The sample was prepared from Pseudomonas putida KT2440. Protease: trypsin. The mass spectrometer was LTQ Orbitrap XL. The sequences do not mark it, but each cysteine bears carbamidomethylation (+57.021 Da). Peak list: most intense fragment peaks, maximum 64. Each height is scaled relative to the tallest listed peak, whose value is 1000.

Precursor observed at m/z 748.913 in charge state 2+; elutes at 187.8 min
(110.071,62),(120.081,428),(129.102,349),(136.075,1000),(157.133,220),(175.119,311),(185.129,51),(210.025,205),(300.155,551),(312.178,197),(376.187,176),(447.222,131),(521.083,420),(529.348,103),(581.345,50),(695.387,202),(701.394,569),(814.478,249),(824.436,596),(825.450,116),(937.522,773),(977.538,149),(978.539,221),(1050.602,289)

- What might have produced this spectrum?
  1. ALDFLLENGLVHR | 99%

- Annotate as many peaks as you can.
  y8 at 937.522, y7 at 824.436, b3 at 300.155, imm. F at 120.081, y1 at 175.119, y9 at 1050.602, a2 at 157.133, y6 at 695.387, y2 at 312.178, int. LDF at 376.187, b4 at 447.222, imm. H at 110.071, b2 at 185.129, y5 at 581.345

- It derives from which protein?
  Ferric uptake regulation protein (fur, Q88RL0), residues 78 to 90.

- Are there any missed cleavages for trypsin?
  None present.

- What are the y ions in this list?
  y1, y2, y5, y6, y7, y8 and y9.

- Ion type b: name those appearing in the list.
  b2, b3 and b4.